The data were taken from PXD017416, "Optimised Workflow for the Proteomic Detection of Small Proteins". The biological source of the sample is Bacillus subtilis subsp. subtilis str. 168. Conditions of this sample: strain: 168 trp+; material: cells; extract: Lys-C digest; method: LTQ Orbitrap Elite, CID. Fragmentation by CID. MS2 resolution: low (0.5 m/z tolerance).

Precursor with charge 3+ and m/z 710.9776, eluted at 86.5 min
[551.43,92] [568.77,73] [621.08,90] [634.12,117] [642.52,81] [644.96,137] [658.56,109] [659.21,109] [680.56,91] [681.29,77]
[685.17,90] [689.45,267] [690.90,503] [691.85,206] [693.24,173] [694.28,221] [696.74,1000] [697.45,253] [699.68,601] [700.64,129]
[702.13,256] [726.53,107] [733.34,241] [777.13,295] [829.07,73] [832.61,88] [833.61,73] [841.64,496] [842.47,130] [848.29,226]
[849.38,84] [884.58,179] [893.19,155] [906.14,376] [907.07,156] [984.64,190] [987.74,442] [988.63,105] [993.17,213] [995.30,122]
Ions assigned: 733.34 [y6], 848.29 [y7], 995.30 [y8], 644.96 [y10++], 726.53 [y11++], 777.13 [y12++], 841.64 [y13++], 906.14 [y14++], 987.74 [y15++], 568.77 [b8++], 642.52 [b9++], 699.68 [b10++], 893.19 [b13++], 993.17 [b15++], 690.90 [b10-H2O++], 849.38 [y7 M+1]
ID: (+43.01)-NYEETYRHFDWAEAEK
Conf.: 0.80
Could also be: something else 0.20
Neutral mass: 2129.911 Da